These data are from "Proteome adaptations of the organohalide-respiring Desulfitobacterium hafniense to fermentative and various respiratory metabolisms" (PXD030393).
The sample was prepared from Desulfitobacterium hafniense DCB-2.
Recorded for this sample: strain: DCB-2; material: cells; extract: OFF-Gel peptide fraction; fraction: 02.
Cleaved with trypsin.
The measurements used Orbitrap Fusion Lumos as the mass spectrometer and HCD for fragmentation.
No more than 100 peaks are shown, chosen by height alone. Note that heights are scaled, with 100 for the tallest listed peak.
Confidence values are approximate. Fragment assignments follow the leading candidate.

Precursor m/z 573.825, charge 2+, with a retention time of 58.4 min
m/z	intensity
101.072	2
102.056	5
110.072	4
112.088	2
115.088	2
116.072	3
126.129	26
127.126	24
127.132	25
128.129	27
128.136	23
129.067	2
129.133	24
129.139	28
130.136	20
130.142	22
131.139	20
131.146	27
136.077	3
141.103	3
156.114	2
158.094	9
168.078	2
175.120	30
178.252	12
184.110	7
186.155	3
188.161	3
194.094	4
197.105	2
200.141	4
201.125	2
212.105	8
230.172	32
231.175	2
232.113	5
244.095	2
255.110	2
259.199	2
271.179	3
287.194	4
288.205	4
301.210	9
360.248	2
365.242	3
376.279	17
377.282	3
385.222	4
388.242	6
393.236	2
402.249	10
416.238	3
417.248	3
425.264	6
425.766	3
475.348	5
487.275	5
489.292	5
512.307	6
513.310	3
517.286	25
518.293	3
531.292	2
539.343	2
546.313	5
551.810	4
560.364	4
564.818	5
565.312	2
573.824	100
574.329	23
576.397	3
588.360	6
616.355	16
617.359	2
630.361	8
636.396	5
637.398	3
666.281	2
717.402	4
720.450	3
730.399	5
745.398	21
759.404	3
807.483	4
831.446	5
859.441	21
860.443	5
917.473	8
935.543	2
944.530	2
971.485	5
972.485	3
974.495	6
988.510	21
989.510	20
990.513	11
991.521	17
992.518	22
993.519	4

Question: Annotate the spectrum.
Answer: 573.824: parent^2+, 230.172: tag ion, 175.120: y1, 129.139: reporter, 131.146: reporter, 128.129: reporter, 126.129: reporter, 517.286: b3, 127.132: reporter, 129.133: reporter, 127.126: reporter, 128.136: reporter, 574.329: parent^2+ isotope, 130.142: reporter, 859.441: b6, 745.398: b5, 130.136: reporter, 131.139: reporter, 616.355: b4, 402.249: y3, 158.094: y1-NH3, 630.361: y5, 588.360: a4, 388.242: b2, 564.818: parent-H2O^2+, 831.446: a6, 489.292: a3, 102.056: immonium E, 860.443: b6 isotope, 717.402: a5, 288.205: y2, 385.222: y3-NH3, 287.194: b1, 518.293: b3 isotope, 271.179: y2-NH3, 759.404: y6, 531.292: y4, 231.175: tag ion isotope, 565.312: parent-NH3^2+, 360.248: a2, 112.088: immonium R-NH3, 259.199: a1, 617.359: b4 isotope

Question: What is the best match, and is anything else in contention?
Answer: (tmt)-GTEVENLR
Certainty: 0.99

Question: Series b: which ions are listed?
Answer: b1, b2, b3, b4, b5 and b6.